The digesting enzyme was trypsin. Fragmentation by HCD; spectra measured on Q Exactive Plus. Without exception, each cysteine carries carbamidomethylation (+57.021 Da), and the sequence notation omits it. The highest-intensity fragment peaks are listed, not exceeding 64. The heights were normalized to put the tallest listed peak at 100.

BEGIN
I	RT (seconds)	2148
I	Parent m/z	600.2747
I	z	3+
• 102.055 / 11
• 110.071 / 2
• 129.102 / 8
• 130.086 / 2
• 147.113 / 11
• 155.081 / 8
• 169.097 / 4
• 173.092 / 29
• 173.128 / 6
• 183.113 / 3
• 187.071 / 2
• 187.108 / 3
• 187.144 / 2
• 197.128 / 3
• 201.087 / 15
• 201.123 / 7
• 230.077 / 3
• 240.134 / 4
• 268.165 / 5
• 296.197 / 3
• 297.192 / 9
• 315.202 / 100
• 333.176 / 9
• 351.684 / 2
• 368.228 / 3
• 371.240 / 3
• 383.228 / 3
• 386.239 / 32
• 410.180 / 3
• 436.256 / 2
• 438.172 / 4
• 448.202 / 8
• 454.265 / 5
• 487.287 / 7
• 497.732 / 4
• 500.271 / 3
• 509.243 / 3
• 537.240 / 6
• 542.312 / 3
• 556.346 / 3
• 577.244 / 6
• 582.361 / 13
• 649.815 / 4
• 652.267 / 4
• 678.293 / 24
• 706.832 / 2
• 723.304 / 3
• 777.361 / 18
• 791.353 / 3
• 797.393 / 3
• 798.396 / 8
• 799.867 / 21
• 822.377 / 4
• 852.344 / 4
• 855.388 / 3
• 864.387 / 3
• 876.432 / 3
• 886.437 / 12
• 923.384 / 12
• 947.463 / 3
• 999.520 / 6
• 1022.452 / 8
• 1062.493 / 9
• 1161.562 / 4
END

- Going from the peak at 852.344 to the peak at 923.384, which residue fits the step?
  gap=71.040; residue=alanine (A); residue mass=71.037

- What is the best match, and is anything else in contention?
  AEGENHVDAVVTEDGEK, confident

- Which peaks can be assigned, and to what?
  147.113: y1+
333.176: y3+
448.202: y4+
577.244: y5+
678.293: y6+
777.361: y7+
876.432: y8+
947.463: y9+
1062.493: y10+
1161.562: y11+
649.815: y12++
706.832: y13++
799.867: y15++
864.387: y16++
201.087: b2+
852.344: b8+
923.384: b9+
1022.452: b10+
129.102: y1-H2O+
130.086: y1-NH3+
791.353: y15-NH3++
855.388: y16-H2O++
173.092: a2+
438.172: internal GENH
102.055: immonium E
110.071: immonium H

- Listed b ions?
  b2, b8, b9 and b10.

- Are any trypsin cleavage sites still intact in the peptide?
  No.

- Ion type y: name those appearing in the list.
  y1, y3, y4, y5, y6, y7, y8, y9, y10, y11, y12, y13, y15 and y16.